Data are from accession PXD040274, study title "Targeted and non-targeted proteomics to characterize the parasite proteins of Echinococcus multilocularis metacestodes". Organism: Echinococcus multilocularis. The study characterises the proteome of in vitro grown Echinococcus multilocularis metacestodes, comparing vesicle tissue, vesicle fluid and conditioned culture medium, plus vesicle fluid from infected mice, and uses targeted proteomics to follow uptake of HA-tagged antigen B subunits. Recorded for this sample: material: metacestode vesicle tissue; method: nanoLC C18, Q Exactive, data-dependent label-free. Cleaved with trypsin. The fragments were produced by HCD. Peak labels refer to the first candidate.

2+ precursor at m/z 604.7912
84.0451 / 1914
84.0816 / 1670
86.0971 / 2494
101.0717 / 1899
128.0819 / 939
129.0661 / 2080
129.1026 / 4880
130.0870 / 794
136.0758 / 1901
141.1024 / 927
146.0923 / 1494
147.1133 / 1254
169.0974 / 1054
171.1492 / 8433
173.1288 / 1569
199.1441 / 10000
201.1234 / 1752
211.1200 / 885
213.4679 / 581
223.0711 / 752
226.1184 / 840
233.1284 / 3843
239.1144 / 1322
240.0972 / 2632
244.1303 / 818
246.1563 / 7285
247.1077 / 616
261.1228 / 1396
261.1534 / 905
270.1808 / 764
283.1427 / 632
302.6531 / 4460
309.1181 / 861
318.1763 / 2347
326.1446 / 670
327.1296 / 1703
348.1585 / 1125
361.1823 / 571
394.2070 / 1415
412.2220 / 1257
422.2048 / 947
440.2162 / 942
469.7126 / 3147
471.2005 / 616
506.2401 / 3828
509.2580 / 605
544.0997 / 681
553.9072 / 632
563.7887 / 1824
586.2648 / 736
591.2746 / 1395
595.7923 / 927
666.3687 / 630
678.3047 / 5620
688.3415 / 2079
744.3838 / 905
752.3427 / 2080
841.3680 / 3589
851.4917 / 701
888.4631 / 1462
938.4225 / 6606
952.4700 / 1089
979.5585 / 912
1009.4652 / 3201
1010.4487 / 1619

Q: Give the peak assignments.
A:
  147.1133 y1
  261.1534 y2
  318.1763 y3
  506.2401 y5
  752.3427 y7
  952.4700 y9
  129.1026 y1-H2O
  130.0870 y1-NH3
  244.1303 y2-NH3
  688.3415 y7-CH4SO
  888.4631 y9-CH4SO
  239.1144 b2-H2O
  240.0972 b2-NH3
  326.1446 b3-H2O
  327.1296 b3-NH3
  440.2162 b4-NH3
  586.2648 b5-H2O
  101.0717 a1
  595.7923 p-H2O^2
  348.1585 SIM[Oxidation] internal
  84.0451 Q-NH3 immonium
  84.0816 K-NH3 immonium
  86.0971 L/I immonium

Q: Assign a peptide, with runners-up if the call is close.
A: QQSIM[Oxidation]VGMGNK
Reliability: firm, 99%
Further peaks fit a co-eluting peptide: VVAPYSTEDAR (2+, m/z 604.30): b2 199.1441, y2 246.1563, b3 270.1808, y3 361.1823, y5 591.2746, y6 678.3047, y7 841.3680, y8 938.4225, y9 1009.4652